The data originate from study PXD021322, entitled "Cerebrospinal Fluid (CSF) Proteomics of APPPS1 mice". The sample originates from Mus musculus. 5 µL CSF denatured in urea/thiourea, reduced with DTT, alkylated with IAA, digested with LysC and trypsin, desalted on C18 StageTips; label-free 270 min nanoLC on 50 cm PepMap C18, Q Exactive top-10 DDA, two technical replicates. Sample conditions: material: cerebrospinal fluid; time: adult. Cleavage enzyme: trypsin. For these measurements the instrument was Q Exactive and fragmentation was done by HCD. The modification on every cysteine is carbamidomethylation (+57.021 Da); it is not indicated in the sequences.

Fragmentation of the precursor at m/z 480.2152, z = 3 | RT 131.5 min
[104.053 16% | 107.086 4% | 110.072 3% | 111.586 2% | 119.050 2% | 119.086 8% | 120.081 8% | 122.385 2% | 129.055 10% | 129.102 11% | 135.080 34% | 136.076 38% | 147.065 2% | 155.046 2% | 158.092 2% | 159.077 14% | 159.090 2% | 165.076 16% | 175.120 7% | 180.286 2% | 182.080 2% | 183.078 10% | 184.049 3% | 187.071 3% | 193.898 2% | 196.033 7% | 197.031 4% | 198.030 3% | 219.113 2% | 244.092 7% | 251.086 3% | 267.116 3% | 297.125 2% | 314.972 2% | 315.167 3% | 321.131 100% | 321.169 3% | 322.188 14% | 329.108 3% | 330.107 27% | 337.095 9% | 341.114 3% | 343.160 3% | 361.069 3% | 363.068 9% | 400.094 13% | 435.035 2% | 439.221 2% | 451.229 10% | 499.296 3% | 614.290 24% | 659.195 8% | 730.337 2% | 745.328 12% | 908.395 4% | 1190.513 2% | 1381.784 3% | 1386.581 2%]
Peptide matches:
1. DAGVSTYMYEFR (99%)
Formula: C64H91N15O21S | Share of listed intensity explained: 33% | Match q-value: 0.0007 | Order not shown by the fragments: D1-A2, S5-T6
Fragment assignments:
| m/z | ion |
|---|---|
| 136.076 | immonium Y |
| 614.290 | y4 |
| 104.053 | immonium M |
| 322.188 | y2 |
| 159.077 | a2 |
| 745.328 | y5 |
| 451.229 | y3 |
| 120.081 | immonium F |
| 244.092 | b3 |
| 175.120 | y1 |
| 908.395 | y6 |
| 315.167 | a4 |
| 343.160 | b4 |
| 187.071 | b2 |
| 158.092 | y1-NH3 |